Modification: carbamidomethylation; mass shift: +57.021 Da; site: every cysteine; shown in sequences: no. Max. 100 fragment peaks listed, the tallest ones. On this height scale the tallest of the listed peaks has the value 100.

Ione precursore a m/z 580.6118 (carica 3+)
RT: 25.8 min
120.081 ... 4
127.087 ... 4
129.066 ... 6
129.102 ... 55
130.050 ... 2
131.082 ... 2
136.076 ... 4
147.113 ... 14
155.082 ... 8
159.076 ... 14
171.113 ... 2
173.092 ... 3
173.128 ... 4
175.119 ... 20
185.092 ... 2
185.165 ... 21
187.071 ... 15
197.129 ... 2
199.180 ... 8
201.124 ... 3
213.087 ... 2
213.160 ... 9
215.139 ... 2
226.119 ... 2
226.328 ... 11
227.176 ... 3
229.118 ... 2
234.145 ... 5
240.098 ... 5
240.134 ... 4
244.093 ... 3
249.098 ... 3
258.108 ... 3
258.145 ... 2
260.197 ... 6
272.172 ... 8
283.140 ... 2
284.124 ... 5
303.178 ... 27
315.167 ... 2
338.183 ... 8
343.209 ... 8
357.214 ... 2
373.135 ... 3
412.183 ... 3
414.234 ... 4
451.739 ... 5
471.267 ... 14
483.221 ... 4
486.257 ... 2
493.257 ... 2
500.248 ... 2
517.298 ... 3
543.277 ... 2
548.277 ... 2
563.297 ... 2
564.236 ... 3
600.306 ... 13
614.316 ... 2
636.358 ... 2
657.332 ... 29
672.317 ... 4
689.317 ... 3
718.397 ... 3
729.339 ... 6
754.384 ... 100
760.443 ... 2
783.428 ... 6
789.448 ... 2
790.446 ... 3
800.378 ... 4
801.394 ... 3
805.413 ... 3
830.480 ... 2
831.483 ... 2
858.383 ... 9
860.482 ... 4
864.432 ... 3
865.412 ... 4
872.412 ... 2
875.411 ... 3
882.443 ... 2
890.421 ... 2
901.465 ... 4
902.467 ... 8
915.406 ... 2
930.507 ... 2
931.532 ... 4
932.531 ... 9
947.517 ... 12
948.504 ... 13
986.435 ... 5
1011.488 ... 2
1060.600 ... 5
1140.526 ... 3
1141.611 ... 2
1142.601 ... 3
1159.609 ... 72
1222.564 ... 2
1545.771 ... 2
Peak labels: {"159.076": "a2", "175.119": "y1", "187.071": "b2", "244.093": "b3", "272.172": "y2", "283.140": "int(QPG)", "284.124": "int(PGE)", "315.167": "int(GEK)", "343.209": "y3", "357.214": "int(EKV)", "373.135": "b4", "412.183": "int(EQPG)", "414.234": "int(GEKV)", "471.267": "y4", "483.221": "b5-H2O", "486.257": "int(EKVE)", "657.332": "y6", "729.339": "b7", "754.384": "y7", "858.383": "b8", "864.432": "y8-H2O", "865.412": "y8-NH3", "882.443": "y8", "986.435": "b9", "1011.488": "y9", "1140.526": "b11", "1222.564": "y11-NH3"}
Interpretation: ADGEKVEEQPGEQAPR
ID confidence: 99%
PTMs: none
Elemental formula: C71H114N22O29
Explained intensity: 37%
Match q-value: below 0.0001
Precursor neutral mass: 1738.814 Da
Residues the ladder does not order: A1-D2, K5-E7

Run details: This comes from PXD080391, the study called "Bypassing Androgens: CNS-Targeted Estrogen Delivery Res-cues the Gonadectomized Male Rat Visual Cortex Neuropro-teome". The sample originates from Rattus norvegicus. Sample details: strain: Brown Norway; material: visual cortex; treatment: orchiectomy. The sample was digested using trypsin. Run on Orbitrap Exploris 480.